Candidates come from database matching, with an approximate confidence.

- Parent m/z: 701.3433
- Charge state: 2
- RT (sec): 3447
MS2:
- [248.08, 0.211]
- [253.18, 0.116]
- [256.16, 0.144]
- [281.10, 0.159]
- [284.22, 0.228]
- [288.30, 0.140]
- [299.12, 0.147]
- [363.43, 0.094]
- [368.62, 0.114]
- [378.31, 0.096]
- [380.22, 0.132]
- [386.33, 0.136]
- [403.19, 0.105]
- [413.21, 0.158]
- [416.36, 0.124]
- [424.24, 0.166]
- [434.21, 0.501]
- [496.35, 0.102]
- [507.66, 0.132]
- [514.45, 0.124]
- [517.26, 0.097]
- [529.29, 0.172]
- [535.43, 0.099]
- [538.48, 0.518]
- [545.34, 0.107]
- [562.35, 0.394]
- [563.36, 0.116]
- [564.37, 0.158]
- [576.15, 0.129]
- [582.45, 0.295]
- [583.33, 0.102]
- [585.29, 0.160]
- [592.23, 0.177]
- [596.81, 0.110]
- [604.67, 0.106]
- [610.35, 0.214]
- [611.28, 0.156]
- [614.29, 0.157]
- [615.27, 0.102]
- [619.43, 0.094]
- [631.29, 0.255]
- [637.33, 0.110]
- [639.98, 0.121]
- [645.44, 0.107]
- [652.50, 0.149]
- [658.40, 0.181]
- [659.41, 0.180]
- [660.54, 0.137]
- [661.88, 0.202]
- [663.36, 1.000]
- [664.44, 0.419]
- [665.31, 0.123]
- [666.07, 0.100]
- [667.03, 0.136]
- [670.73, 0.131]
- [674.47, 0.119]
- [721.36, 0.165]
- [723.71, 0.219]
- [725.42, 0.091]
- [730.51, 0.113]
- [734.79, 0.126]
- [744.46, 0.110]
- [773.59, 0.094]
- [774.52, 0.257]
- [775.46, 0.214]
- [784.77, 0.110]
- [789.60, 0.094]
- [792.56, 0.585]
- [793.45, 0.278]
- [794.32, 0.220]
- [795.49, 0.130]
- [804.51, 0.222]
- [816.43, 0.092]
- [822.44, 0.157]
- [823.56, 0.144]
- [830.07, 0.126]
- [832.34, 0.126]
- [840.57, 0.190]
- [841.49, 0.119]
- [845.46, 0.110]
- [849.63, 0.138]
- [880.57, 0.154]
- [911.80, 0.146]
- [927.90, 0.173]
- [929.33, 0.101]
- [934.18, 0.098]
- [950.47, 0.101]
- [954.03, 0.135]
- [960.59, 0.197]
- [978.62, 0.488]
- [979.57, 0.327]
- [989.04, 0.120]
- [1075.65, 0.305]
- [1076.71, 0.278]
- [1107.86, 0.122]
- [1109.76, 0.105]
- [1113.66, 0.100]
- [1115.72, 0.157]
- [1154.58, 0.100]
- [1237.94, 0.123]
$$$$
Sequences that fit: {"[Gln->pyro-Glu]-QNTPWETKWTK": "almost certain"}
Modified residues: cyclisation to pyroglutamate on the N-terminus
Formula: C65H92N16O19
Bond coverage: 7 of 10
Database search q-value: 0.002
Observed mass: 1400.672 Da
Stretches of unproven order: Q1-T3, T10-K11
Peak labels: 248.08 -> y2 +TK, 434.21 -> y3 +W, 562.35 -> y4 +K, 663.36 -> y5 +T, 792.56 -> y6 +E, 978.62 -> y7 +W, 1075.65 -> y8 +P, 538.48 -> y8^2+, 424.24 -> b4, 610.35 -> b5 +W, 840.57 -> b7 +ET, 1154.58 -> b9 +KW, 592.23 -> b5-18, 721.36 -> b6-18, 822.44 -> b7-18, 950.47 -> b8-18, 299.12 -> a3, 563.36 -> y4 isotope, 664.44 -> y5 isotope, 793.45 -> y6 isotope, 841.49 -> b7 isotope, 979.57 -> y7 isotope

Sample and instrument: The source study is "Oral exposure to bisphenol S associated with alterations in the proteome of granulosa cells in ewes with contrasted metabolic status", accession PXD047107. Taxon: Ovis aries. The peptides come from proteins digested with trypsin. The spectra were recorded on LTQ Orbitrap Velos. Fragment masses are of low resolution, good to about 0.5 m/z.